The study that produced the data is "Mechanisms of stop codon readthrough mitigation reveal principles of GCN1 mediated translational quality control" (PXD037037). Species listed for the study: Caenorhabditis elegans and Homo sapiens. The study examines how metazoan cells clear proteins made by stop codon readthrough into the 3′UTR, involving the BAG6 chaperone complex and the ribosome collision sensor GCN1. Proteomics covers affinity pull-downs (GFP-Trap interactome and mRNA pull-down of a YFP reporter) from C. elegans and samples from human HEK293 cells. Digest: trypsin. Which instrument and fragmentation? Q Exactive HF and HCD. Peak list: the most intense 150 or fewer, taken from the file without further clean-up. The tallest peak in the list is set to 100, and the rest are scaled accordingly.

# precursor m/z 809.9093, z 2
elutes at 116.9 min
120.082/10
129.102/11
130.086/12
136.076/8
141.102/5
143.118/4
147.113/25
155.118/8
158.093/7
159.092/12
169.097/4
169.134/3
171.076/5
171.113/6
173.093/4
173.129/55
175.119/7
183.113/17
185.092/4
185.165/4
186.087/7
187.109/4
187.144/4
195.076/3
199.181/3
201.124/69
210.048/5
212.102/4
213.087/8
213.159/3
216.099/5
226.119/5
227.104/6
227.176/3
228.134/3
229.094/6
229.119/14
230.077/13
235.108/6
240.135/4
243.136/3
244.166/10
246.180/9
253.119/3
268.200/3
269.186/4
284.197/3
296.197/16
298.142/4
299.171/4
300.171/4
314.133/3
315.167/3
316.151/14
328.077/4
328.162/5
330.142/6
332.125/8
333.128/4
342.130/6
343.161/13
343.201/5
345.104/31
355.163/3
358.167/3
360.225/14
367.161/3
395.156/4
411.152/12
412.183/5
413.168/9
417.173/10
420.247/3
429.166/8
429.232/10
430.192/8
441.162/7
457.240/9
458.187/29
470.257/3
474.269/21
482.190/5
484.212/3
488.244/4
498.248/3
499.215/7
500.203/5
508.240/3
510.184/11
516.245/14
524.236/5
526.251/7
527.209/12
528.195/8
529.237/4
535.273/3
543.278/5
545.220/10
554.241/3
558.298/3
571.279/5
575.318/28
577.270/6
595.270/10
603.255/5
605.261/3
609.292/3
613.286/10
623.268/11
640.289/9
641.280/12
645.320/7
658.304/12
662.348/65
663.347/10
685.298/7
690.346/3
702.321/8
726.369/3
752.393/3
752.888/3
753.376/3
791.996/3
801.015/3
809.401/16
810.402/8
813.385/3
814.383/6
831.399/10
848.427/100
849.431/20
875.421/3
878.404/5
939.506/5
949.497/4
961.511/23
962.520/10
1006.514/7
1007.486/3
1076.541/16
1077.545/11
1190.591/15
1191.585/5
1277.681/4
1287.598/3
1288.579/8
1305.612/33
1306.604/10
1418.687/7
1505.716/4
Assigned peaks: [(147.113, "y1"), (246.180, "y2"), (360.225, "y3"), (474.269, "y4"), (575.318, "y5"), (662.348, "y6"), (848.427, "y7"), (961.511, "y8"), (1076.541, "y9"), (1190.591, "y10"), (1305.612, "y11"), (1418.687, "y12"), (1505.716, "y13"), (753.376, "y13(2+)"), (201.124, "b2"), (429.232, "b4"), (543.278, "b5"), (658.304, "b6"), (129.102, "y1-H2O"), (130.086, "y1-NH3"), (343.201, "y3-NH3"), (457.240, "y4-NH3"), (558.298, "y5-NH3"), (645.320, "y6-NH3"), (831.399, "y7-NH3"), (1287.598, "y11-H2O"), (1288.579, "y11-NH3"), (183.113, "b2-H2O"), (296.197, "b3-H2O"), (526.251, "b5-NH3"), (640.289, "b6-H2O"), (641.280, "b6-NH3"), (173.129, "a2"), (216.099, "int. TN"), (229.094, "int. NN"), (229.119, "int. ID"), (230.077, "int. DN"), (298.142, "int. SID-H2O"), (300.171, "int. IW"), (316.151, "int. SID"), (328.162, "int. NNV"), (330.142, "int. TNN"), (343.161, "int. IDN"), (345.104, "int. DND"), (417.173, "int. STNN"), (430.192, "int. SIDN"), (458.187, "int. IDND"), (529.237, "int. NDIW"), (159.092, "Imm-W"), (663.347, "y6 isotope"), (849.431, "y7 isotope"), (962.520, "y8 isotope"), (1077.545, "y9 isotope"), (1191.585, "y10 isotope"), (1306.604, "y11 isotope")]
Proposed peptide: LSIDNDIWSTNNVK - 0.99
Precursor mass error: +2.6 ppm | Explained intensity: 64% | Bond coverage: 13 of 13 | Protein match: MICOS complex subunit MIC13 (CELE_W04C9.2, Q9TZE0) | Protein's organism: Caenorhabditis elegans | Neutral mass: 1617.804 Da